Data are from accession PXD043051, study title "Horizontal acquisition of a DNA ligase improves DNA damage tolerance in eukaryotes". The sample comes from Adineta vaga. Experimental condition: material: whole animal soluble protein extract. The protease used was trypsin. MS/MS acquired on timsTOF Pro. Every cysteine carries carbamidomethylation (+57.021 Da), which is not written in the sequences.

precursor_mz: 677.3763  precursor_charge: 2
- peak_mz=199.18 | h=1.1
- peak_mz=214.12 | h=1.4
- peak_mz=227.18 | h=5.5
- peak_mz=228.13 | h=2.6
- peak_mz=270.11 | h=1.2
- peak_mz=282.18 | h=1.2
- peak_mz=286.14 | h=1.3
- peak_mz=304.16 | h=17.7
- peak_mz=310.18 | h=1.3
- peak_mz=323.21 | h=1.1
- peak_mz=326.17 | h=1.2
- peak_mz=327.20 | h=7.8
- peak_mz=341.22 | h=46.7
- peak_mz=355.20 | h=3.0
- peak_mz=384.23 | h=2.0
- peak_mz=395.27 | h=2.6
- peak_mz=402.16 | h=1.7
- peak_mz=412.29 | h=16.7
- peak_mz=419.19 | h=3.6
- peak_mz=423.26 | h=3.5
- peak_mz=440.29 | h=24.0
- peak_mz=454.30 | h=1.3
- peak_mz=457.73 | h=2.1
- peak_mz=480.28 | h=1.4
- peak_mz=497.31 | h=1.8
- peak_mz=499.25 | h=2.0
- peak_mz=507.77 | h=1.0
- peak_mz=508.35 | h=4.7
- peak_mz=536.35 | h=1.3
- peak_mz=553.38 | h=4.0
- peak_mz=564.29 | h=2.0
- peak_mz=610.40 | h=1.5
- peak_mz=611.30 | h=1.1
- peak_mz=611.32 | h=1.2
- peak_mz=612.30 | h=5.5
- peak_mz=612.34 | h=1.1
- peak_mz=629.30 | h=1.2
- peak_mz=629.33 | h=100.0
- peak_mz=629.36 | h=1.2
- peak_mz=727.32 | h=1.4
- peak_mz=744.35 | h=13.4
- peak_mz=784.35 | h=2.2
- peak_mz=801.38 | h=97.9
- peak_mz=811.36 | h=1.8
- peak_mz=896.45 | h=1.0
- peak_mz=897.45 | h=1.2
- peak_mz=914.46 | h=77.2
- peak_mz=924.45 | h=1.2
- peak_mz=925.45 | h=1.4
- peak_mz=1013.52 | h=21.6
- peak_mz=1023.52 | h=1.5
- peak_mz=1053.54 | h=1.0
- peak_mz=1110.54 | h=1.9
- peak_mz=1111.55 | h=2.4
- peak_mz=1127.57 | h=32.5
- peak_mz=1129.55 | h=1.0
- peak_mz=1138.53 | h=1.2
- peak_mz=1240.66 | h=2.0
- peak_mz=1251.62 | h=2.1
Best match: IINVIGDPIDER
Estimated confidence: firm
Competing matches: none close
Modified residues: none
Chemical formula: C59H100N16O20
Theoretical neutral mass: 1352.7300 Da
Error: +6.0 ppm
Explained intensity: 93%
Backbone bonds with an ion: 9 of 11
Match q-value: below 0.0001
Stretches of unproven order: P8-I9, E11-R12
Fragment annotation: 629.33: y5 | 801.38: y7 | 914.46: y8 | 341.22: b3 | 1127.57: y10 | 440.29: b4 | 1013.52: y9 | 304.16: y2 | 412.29: a4 | 744.35: y6 | 327.20: INV internal | 612.30: y5-NH3 | 227.18: b2 | 553.38: b5 | 419.19: y3 | 423.26: b4-NH3 | 228.13: IN internal | 1111.55: y10-NH3 M+1 | 784.35: y7-NH3 | 457.73: y8++ | 384.23: NVIG internal | 1240.66: y11 | 564.29: y10++ | 1110.54: y10-NH3 | 402.16: y3-NH3 | 610.40: b6 | 727.32: y6-NH3 | 214.12: NV internal | 286.14: IGD internal | 536.35: b5-NH3 | 270.11: GDP internal | 326.17: DPI internal | 611.32: y5-H2O | 897.45: y8-H2O M+1 | 323.21: b3-H2O | 199.18: a2 | 896.45: y8-H2O